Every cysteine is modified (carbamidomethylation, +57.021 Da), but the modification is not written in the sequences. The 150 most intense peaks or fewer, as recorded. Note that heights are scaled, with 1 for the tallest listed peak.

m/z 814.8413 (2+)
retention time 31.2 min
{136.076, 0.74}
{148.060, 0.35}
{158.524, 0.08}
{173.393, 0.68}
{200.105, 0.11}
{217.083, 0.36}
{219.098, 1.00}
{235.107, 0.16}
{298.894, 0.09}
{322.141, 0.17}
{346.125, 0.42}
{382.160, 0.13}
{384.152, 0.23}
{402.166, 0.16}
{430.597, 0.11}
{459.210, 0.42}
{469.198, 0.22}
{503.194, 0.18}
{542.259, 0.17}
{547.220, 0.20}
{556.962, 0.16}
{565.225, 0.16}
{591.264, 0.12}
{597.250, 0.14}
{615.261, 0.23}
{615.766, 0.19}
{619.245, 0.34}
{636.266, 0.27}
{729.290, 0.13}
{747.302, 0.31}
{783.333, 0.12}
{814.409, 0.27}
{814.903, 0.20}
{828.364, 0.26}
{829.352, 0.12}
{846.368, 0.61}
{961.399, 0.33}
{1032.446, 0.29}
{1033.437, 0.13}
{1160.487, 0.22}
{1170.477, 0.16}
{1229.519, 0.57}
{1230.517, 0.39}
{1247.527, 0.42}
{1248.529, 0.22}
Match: SEELCQVDAQSYAE (confidence 0.99)
Modified residues: only the fixed ones
Mass error: +0.5 ppm
Matched intensity: 72%
Bond coverage: 12 of 13
Protein match: Formiminotransferase-cyclodeaminase (FEAC_16140, A0A0D8FTS9)
Protein positions: 79-92
Measured neutral mass: 1627.668 Da
Cleavage: one end was not made by the enzyme
Residues the ladder does not order: S1-E2
Marked peaks:
y2	219.098
immonium Y	136.076
b7	846.368
b11-H2O	1229.519
b3	346.125
b4	459.210
b11	1247.527
b11-H2O iso1	1230.517
b2	217.083
y1	148.060
b5	619.245
b8	961.399
b6	747.302
b9	1032.446
b7-H2O	828.364
b11 iso1	1248.529
y4	469.198
b10	1160.487
int(CQVD)	503.194
int(SYA)	322.141
int(DAQS)	402.166
int(YA)	235.107
y10	1170.477
y5	597.250
y3	382.160
b6-H2O	729.290
b7-NH3	829.352
int(AQ)	200.105

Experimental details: Organism(s): Ferrimicrobium acidiphilum DSM 19497. Sample details: run type: fraction series; strain: DSM 19497; material: cells; fraction: basic reverse phase fraction 02. The enzyme used for digestion was trypsin. Fragment spectra were generated by HCD and measured on Orbitrap Fusion.